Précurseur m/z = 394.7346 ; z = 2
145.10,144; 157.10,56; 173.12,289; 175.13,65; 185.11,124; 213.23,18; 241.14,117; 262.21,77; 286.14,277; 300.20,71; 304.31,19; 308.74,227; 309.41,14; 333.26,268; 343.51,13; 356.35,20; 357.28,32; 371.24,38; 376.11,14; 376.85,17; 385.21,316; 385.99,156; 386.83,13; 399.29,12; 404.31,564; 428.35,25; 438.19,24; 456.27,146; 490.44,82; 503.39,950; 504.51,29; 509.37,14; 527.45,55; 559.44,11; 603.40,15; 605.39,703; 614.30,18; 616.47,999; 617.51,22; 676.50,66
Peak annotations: y1+ +R = 175.13, y2+ +S = 262.21, y3+ +A = 333.26, y5+ +AV = 503.39, y6+ +L = 616.47, y6++ = 308.74, b2+ +TA = 173.12, b3+ +L = 286.14, b4+ +A = 357.28, b5+ +V = 456.27, b6+ +A = 527.45, y1-H2O+ = 157.10, b5-H2O+ = 438.19, a2+ = 145.10, a5+ = 428.35, y5+ isotope = 504.51, y6+ isotope = 617.51
Top hit: TALAVASR [tentative] / TAIAVASR [tentative]
Neutral mass: 787.455 Da

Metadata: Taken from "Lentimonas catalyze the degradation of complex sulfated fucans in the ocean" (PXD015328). Conditions of this sample: organism: Lentimonas sp; material: cells; extract: soluble proteins, in-gel tryptic digest. The enzyme used for digestion was trypsin. Tandem mass spectra were obtained on LTQ Orbitrap by means of CID fragmentation. MS2 resolution: low (0.5 m/z tolerance).